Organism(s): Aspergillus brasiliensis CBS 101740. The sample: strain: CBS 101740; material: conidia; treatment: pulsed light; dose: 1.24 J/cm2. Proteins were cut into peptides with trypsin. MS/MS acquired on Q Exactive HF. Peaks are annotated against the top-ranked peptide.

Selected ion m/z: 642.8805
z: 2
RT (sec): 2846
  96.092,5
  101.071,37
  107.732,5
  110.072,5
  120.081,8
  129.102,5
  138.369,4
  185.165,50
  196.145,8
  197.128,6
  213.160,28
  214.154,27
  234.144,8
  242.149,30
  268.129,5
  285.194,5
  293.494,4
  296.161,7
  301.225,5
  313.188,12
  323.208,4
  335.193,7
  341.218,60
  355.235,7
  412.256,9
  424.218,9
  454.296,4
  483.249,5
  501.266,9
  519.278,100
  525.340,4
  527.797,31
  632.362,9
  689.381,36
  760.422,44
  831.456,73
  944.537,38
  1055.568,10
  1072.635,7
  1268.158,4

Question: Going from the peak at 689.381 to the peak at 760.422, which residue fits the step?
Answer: Between the peaks lies a gap of 71.041, matching alanine (A), for which the residue mass is 71.037.

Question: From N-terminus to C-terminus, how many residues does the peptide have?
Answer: Its length is 13 residues.

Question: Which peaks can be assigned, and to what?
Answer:
y2+ +SK 234.14
y3+ +T 335.19
y5+ +PS 519.28
y6+ +L 632.36
y7+ +G 689.38
y8+ +A 760.42
y9+ +A 831.46
y10+ +I 944.54
b2+ +VI 213.16
b3+ +Q 341.22
b5+ +IA 525.34
y1-H2O+ 129.10
y5-H2O+ 501.27
y11-NH3+ 1055.57
y11-H2O++ 527.80
b3-H2O+ 323.21
a2+ 185.17
IQ-CO internal 214.15
IQ internal 242.15
QIA internal 313.19
IQI internal 355.24
imm(Q) 101.07

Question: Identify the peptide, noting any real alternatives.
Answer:
  VIQIAAGLPSTSK (prob. 0.99)

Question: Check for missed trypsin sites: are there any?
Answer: No missed cleavages.

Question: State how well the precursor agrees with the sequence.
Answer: By calculation the m/z is 642.8797, which means an error of +1.2 ppm.

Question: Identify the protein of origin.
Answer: linoleate 8R-lipoxygenase (ASPBRDRAFT_127895, A0A1L9UH05), residues 87 to 99.